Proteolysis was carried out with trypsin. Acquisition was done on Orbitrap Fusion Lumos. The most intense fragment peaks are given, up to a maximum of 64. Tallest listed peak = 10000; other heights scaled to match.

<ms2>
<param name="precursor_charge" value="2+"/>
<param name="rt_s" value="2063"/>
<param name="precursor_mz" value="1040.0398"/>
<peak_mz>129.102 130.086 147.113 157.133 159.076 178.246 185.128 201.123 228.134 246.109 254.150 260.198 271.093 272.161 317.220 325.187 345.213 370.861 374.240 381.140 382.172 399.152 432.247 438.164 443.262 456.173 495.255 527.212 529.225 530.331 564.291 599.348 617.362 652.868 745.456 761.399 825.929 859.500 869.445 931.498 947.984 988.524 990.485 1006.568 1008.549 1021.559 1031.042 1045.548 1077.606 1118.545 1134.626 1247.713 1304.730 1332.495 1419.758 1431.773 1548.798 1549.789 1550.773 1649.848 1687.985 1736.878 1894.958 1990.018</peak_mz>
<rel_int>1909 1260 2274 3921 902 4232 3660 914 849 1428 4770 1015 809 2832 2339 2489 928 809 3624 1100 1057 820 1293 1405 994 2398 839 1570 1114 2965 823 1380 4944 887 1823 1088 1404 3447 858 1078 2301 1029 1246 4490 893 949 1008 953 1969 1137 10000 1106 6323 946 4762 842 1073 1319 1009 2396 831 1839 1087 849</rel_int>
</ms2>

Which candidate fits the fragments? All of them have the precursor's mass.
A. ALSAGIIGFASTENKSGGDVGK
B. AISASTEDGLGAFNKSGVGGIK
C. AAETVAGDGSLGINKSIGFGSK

The answer is AISASTEDGLGAFNKSGVGGIK, option B. Count the b and y ions that match: 7 for A, 22 for B and 2 for C.

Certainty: 0.99
Peak labels:
y1-H2O 129.102
y1-NH3 130.086
y1 147.113
a2 157.133
internal SA 159.076
b2 185.128
internal IS 201.123
internal GLG 228.134
internal SAS 246.109
b3-H2O 254.150
y2 260.198
b3 272.161
y3 317.220
b4-H2O 325.187
y4 374.240
y6 530.331
y7-H2O 599.348
y7 617.362
y14²⁺ 652.868
y8 745.456
y9 859.500
y20²⁺ 947.984
y10 1006.568
prec-H2O²⁺ 1031.042
y11 1077.606
y12 1134.626
y13 1247.713
y14 1304.730
y15 1419.758
y16 1548.798
y16 iso1 1549.789
y17 1649.848
y18 1736.878
y20 1894.958
y21-H2O 1990.018